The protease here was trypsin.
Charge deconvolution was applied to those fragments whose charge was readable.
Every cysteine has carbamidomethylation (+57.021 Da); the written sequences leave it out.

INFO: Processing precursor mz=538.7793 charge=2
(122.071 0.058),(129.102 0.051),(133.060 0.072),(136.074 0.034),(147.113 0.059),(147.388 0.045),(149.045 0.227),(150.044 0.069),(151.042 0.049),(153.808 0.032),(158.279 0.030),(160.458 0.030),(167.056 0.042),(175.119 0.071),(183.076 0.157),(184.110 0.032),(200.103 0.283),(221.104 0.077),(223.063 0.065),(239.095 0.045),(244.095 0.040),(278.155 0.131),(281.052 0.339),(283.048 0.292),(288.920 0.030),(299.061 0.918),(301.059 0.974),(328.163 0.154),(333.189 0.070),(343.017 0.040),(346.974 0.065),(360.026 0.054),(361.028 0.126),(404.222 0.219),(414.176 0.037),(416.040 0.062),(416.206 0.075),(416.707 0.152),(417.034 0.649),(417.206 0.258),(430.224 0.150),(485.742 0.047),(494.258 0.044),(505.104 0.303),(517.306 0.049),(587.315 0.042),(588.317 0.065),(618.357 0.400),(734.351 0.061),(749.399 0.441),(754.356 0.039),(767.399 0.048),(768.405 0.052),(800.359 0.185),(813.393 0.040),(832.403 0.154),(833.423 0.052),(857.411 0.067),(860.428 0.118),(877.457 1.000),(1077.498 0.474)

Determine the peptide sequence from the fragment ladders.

Precursor neutral mass is 1075.544 Da (m/z 538.7793, charge state 2+).

y series | from C-terminus | start H2O + H+ (19.018):
y1 175.119: +156.101 = R
y3 333.189: +158.070 = a gap that may be A + S, or G + T (this step gives no order)
y4 404.222: +71.033 = A
y5 517.306: +113.084 = L/I
y6 618.357: +101.051 = T
y7 749.399: +131.042 = M
y8 877.457: +128.058 = Q
Delta (MH+ - last y): 199.09 = a gap that may be A + Q (this step gives no order)

b series, N-terminal end first, starting from the mass of a proton (1.007):
b2 200.103: +199.096 = a gap that may be A + Q (this step gives no order)
b3 328.163: +128.060 = Q

That gives [gap 199.096]QMTLA[gap 158.070]R; these steps do not settle the rest. Leu and Ile weigh the same, so both are written L.

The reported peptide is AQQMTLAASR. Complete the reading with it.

199.096 = AQ (calculated 199.096)
158.070 = AS (calculated 158.069)
Calculated mass 1075.544 Da; observed 1075.544 Da.

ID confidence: 99%
Fragment ions:
175.119,y1
183.076,b2-NH3
200.103,b2
328.163,b3
333.189,y3
404.222,y4
430.224,y8-H2O^2+
494.258,y9-H2O^2+
517.306,y5
618.357,y6
749.399,y7
860.428,y8-NH3
877.457,y8